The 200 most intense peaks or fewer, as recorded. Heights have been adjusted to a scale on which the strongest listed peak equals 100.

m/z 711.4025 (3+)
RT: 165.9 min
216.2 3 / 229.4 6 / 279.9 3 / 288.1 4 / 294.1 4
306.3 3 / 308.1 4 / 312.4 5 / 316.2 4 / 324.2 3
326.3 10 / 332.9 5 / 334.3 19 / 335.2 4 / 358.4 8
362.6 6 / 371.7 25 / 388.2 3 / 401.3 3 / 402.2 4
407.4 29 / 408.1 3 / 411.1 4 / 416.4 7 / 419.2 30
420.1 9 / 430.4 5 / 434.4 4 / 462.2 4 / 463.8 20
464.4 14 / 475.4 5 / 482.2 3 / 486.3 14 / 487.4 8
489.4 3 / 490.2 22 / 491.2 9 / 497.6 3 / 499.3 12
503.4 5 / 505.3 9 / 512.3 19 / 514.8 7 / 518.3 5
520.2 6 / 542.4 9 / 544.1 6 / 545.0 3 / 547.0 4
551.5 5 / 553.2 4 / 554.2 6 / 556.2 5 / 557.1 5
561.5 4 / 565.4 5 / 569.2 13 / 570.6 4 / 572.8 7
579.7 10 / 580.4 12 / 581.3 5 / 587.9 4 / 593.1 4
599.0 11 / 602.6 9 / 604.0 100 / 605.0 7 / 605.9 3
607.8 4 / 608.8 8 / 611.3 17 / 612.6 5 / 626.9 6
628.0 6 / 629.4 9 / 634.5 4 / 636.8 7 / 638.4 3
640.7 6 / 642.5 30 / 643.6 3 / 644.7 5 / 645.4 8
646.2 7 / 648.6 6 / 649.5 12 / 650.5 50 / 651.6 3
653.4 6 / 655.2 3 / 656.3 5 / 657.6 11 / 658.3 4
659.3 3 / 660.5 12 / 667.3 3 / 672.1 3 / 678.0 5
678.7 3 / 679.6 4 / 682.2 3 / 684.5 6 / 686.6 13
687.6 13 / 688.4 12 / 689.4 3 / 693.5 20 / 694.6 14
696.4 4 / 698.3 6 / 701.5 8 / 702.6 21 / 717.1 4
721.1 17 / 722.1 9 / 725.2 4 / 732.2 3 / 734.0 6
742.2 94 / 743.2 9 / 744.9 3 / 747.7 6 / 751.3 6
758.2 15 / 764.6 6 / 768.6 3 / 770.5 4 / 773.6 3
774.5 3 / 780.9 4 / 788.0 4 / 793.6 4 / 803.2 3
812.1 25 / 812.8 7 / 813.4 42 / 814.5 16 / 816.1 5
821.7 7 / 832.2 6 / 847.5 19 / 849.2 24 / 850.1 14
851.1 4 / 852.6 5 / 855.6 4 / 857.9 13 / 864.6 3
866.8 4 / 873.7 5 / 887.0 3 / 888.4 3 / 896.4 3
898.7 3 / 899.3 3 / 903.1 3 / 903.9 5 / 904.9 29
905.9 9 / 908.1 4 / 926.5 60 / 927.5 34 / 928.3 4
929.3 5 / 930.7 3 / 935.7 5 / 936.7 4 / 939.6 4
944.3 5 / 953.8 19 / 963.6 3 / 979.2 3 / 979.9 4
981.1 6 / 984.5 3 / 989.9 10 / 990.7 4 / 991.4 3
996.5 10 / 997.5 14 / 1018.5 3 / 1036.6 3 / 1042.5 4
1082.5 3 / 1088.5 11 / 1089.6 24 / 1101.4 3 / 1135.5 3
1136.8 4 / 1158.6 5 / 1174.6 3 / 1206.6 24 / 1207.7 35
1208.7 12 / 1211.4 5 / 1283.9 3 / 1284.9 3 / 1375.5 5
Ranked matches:
1. [TMT6plex]-GALASLALPLFQAC[Carbamidomethyl]APFR, near certain
Mods: a TMT 6/10/11-plex tag on the N-terminus and carbamidomethylation on C14 | Molecular formula: C96[13C]4H159N24[15N]O24S | Mass error: +2.0 ppm | Backbone bonds with an ion: 11 of 17 | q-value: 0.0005 | Species: Paratrimastix pyriformis | Peptide ends: one end was not made by the enzyme
Assignments: 419.2 -> y3, 490.2 -> y4, 650.5 -> y5, 721.1 -> y6, 996.5 -> y8, 1206.6 -> y10, 604.0 -> y10++, 660.5 -> y11++, 542.4 -> b4, 629.4 -> b5, 813.4 -> b7, 926.5 -> b8, 512.3 -> b9++, 569.2 -> b10++, 642.5 -> b11++, 742.2 -> b13++, 857.9 -> b15++, 611.3 -> b5-H2O, 420.1 -> y3 iso1, 491.2 -> y4 iso1, 651.6 -> y5 iso1, 722.1 -> y6 iso1, 814.5 -> b7 iso1, 927.5 -> b8 iso1

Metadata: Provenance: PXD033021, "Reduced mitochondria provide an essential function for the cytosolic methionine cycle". Biological source: Paratrimastix pyriformis. Sample details: material: cells; tmt channels: differential centrifugation subcellular fractions (LOPIT). Digestion of the proteins employed trypsin. Fragment spectra were generated by CID and measured on Orbitrap Fusion. Low-resolution MS/MS; allow 0.5 m/z on fragment masses.